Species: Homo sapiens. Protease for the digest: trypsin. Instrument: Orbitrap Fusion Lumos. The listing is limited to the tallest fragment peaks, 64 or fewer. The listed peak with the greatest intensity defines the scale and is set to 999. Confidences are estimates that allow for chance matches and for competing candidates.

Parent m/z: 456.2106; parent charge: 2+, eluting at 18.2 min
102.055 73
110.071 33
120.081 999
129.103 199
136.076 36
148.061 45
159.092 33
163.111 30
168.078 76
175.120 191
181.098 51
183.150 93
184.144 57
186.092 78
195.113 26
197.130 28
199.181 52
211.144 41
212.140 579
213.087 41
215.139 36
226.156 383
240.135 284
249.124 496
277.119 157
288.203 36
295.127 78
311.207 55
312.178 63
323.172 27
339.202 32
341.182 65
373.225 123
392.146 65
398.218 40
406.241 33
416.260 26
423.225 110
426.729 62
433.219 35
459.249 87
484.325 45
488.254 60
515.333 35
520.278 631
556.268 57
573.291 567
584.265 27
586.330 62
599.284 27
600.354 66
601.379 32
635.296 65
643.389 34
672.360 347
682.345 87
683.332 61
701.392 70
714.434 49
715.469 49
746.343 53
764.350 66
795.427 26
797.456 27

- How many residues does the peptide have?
  A total of 7 residues.

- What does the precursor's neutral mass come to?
  By the relation M = (m/z − 1.00728) × 2, M is 910.407 Da.

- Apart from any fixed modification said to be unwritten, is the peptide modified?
  Nope.

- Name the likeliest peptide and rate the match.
  1) FEDPKFE: 0.95

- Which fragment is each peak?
  102.055 E immonium | 120.081 F immonium | 148.061 y1 | 249.124 a2 | 277.119 b2 | 295.127 y2 | 341.182 int DPK | 373.225 int PKF | 392.146 b3 | 423.225 y3 | 488.254 int DPKF | 520.278 y4 | 599.284 b5-H2O